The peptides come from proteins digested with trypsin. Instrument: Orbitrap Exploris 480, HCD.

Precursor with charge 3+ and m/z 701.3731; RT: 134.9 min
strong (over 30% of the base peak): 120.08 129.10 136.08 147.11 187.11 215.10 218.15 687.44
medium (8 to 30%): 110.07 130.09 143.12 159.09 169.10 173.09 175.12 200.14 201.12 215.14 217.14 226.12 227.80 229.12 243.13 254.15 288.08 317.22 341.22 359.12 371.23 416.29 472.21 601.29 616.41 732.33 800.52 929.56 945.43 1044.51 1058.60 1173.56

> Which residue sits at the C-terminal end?
K (lysine).

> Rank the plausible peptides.
VDGDALMKDVEEIATVVVAK 99%

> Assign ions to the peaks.
147.11 = y1 | 218.15 = y2 | 317.22 = y3 | 416.29 = y4 | 616.41 = y6 | 687.44 = y7 | 800.52 = y8 | 929.56 = y9 | 1058.60 = y10 | 215.10 = b2 | 945.43 = b9 | 1044.51 = b10 | 1173.56 = b11 | 129.10 = y1-18 | 130.09 = y1-17 | 200.14 = y2-18 | 201.12 = y2-17 | 187.11 = a2 | 173.09 = internal-AT | 215.14 = internal-EI-28 | 229.12 = internal-VE | 243.13 = internal-EI | 288.08 = internal-DGD | 359.12 = internal-DGDA | 371.23 = internal-ATVV

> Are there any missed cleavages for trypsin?
1: after K8.

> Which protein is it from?
Protein LLP homolog (Llph, Q9D945), residues 35 to 54.